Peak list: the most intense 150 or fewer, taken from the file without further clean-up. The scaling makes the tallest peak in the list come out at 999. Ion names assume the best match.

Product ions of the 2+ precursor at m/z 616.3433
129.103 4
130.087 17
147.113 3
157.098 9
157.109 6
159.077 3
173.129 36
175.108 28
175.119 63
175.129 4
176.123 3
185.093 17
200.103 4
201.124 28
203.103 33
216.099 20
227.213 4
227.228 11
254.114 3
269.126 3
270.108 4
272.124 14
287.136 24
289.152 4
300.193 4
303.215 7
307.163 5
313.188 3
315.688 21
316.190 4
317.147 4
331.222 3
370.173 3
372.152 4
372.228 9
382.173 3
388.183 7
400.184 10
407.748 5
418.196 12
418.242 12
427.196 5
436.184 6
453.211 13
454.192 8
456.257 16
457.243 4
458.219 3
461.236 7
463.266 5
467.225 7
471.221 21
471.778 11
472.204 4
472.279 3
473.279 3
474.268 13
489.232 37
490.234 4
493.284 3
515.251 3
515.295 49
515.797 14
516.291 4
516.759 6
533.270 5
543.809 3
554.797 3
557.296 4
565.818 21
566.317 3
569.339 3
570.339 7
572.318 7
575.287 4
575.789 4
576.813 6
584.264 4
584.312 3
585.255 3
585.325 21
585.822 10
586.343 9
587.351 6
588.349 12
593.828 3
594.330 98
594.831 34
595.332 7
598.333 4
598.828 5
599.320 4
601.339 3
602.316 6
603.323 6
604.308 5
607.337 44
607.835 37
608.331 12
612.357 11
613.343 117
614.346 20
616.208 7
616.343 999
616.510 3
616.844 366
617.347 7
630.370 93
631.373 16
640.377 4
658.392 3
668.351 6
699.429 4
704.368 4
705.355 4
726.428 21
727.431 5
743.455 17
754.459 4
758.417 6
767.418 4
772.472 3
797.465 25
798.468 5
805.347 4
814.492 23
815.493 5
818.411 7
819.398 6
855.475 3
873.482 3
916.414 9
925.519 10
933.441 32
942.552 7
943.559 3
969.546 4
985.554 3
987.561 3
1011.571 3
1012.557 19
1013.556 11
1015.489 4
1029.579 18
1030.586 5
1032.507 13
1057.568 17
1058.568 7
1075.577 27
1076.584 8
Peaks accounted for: 175.12 y1, 331.22 y2, 630.37 y5, 315.69 y5++, 743.46 y6, 372.23 y6++, 814.49 y7, 407.75 y7++, 942.55 y8, 471.78 y8++, 1029.58 y9, 515.30 y9++, 565.82 y10++, 203.10 b2, 418.20 b4, 489.23 b5, 602.32 b6, 1057.57 b10, 157.11 y1-H2O, 516.29 y4-NH3, 612.36 y5-H2O, 613.34 y5-NH3, 726.43 y6-NH3, 797.47 y7-NH3, 925.52 y8-NH3, 463.27 y8-NH3++, 1011.57 y9-H2O, 1012.56 y9-NH3, 185.09 b2-H2O, 272.12 b3-H2O, 400.18 b4-H2O, 471.22 b5-H2O, 472.20 b5-NH3, 175.11 a2, 461.24 a5, 607.34 parent-H2O++, 616.34 parent++, 200.10 internal QA, 216.10 internal SQ, 269.13 internal SQA-H2O, 287.14 internal SQA, 313.19 internal QAI, 317.15 internal TSQ, 388.18 internal TSQA, 456.26 internal PTTR, 176.12 y1 M+1, 316.19 y5++ M+1, 472.28 y8++ M+1, 490.23 b5 M+1, 515.80 y9++ M+1, 566.32 y10++ M+1, 607.84 parent-H2O++ M+1, 608.33 parent-H2O++ M+2, 614.35 y5-NH3 M+1, 616.84 parent++ M+1, 617.35 parent++ M+2, 631.37 y5 M+1, 727.43 y6-NH3 M+1, 798.47 y7-NH3 M+1, 815.49 y7 M+1, 943.56 y8 M+1, 1013.56 y9-NH3 M+1, 1030.59 y9 M+1, 1058.57 b10 M+1
Candidate: TTSQAIPTTRR
Estimated probability: 99%
Mods: none
Molecular formula: C50H90N18O18
Calculated monoisotopic mass: 1230.6680 Da
Mass error: +3.2 ppm
Share of listed intensity explained: 78%
Bond coverage: 8 of 10
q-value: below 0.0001
Source protein: Eukaryotic translation initiation factor 4E-binding protein 1 (eif4ebp1, Q6PFS8)
Organism: Danio rerio
Measured neutral mass: 1230.672 Da

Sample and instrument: Derived from Danio rerio. The proteins underwent trypsin digestion. The peptide ions were fragmented by HCD.